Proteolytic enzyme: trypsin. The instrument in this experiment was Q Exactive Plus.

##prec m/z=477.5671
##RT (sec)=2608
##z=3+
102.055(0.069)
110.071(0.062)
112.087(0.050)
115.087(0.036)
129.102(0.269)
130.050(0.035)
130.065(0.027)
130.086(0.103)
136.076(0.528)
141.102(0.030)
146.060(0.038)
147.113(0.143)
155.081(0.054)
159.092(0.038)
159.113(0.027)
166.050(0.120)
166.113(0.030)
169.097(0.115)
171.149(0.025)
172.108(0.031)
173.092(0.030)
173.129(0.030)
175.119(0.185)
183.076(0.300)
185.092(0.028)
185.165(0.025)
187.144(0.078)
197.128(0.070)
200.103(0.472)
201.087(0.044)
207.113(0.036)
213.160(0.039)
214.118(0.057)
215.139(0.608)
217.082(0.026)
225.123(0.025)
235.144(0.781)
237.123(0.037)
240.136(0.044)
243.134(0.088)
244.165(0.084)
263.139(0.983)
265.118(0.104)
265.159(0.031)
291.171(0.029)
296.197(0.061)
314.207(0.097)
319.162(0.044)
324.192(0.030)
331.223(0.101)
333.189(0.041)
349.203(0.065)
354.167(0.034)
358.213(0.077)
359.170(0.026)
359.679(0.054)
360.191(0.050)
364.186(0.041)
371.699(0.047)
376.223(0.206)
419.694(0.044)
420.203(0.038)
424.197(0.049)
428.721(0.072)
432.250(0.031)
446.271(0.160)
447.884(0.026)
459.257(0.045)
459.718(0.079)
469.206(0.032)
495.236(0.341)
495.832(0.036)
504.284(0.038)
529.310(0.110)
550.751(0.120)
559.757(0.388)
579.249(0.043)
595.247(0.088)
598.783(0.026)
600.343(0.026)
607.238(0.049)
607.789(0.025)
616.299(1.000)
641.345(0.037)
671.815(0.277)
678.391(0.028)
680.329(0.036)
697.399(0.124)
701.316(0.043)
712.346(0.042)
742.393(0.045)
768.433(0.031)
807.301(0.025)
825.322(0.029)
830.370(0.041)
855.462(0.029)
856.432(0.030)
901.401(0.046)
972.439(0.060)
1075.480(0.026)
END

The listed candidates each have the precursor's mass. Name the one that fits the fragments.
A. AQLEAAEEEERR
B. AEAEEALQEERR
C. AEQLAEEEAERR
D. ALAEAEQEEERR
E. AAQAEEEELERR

A - AQLEAAEEEERR.

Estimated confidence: 99%
Interpreted peaks: 616.299 y10++; 200.103 b2; 559.757 y9++; 495.236 y8++; 183.076 b2-NH3; 671.815 y11-NH3++; 175.119 y1; 550.751 y9-H2O++; 331.223 y2; 459.718 y7++; 102.055 imm E; 972.439 y8-NH3; 359.679 y5++; 112.087 imm R-NH3; 424.197 y6++; 901.401 y7-NH3; 701.316 y5-NH3; 830.370 y6-NH3; 680.329 y11++; 172.108 a2; 166.113 y2++; 607.789 y10-NH3++